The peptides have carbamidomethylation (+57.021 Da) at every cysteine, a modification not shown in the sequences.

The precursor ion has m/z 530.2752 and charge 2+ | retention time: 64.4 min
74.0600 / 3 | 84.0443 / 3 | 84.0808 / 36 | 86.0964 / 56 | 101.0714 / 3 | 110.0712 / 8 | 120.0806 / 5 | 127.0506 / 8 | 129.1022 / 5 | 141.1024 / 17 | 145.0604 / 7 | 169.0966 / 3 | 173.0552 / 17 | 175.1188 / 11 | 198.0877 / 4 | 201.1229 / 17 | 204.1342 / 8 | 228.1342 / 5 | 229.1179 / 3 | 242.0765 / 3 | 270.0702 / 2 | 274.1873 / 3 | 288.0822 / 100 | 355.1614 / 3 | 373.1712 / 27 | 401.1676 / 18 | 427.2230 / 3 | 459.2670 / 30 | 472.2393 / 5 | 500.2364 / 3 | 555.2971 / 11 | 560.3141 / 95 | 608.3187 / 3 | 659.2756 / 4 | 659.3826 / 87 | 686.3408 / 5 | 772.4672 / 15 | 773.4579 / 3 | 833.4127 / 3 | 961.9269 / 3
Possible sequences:
  N[Deamidated]GDIVTGQVR | firm, 98%
Elemental formula: C43H74N14O17
Monoisotopic mass: 1058.5356 Da
Precursor mass error: +0.2 ppm
Explained intensity: 79%
Cleavages seen: 7 of 9
Organism: Helicobacter pylori
Measured neutral mass: 1058.536 Da
Residues whose order the peaks leave open: N1-G2, G7-Q8
Assignments: 175.1188 -> y1 | 274.1873 -> y2 | 459.2670 -> y4 | 560.3141 -> y5 | 659.3826 -> y6 | 772.4672 -> y7 | 173.0552 -> b2 | 288.0822 -> b3 | 401.1676 -> b4 | 500.2364 -> b5 | 270.0702 -> b3-H2O | 145.0604 -> a2 | 373.1712 -> a4 | 472.2393 -> a5 | 201.1229 -> int(VT) | 228.1342 -> int(QV) | 229.1179 -> int(DI) | 74.0600 -> Imm-T | 84.0443 -> Imm-Q-NH3 | 86.0964 -> Imm-L/I | 101.0714 -> Imm-Q

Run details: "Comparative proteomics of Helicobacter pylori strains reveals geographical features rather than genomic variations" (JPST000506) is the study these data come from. Experimental condition: organism: Helicobacter pylori. Protease used: trypsin.